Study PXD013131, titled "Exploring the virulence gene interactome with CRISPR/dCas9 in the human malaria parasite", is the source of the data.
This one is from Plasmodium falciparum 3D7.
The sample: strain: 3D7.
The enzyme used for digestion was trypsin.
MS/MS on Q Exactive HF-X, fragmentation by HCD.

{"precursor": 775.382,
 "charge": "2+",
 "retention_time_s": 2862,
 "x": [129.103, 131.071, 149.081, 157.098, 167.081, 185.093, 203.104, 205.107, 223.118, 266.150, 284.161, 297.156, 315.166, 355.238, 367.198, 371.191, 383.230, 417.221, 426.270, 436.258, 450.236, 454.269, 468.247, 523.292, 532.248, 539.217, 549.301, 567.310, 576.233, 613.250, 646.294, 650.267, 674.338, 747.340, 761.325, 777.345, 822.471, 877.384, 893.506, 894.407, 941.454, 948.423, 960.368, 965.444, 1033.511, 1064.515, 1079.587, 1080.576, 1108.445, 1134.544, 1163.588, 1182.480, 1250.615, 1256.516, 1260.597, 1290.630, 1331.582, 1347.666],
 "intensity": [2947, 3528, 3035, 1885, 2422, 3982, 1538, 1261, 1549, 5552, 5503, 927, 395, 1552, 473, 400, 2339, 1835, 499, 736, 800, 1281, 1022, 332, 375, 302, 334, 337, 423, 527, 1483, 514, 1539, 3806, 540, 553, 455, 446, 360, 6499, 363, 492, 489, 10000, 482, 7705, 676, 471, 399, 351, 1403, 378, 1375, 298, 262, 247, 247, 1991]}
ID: TTPSVVAFTNDNQR
Confidence in the match: 0.99
Runners-up: none
Formula: C65H104N20O24
Calculated mass: 1548.7532 Da
Share of listed intensity explained: 66%
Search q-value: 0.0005
From protein: Heat shock protein 70 (PF3D7_1134000, Q8II24)
Protein positions: 74-87
Species: Plasmodium falciparum
Precursor neutral mass: 1548.749 Da
Order not shown by the fragments: N12-R14
Fragment annotation: 417.221 [y3 +NQR], 532.248 [y4 +D], 646.294 [y5 +N], 747.340 [y6 +T], 894.407 [y7 +F], 965.444 [y8 +A], 1064.515 [y9 +V], 1163.588 [y10 +V], 1250.615 [y11 +S], 1347.666 [y12 +P], 674.338 [y12(2+)], 203.104 [b2 +TT], 877.384 [y7-NH3], 948.423 [y8-NH3], 185.093 [b2-H2O], 468.247 [b5-H2O], 567.310 [b6-H2O], 266.150 [internal-PSV-H2O], 284.161 [internal-PSV], 383.230 [internal-PSVV], 454.269 [internal-PSVVA]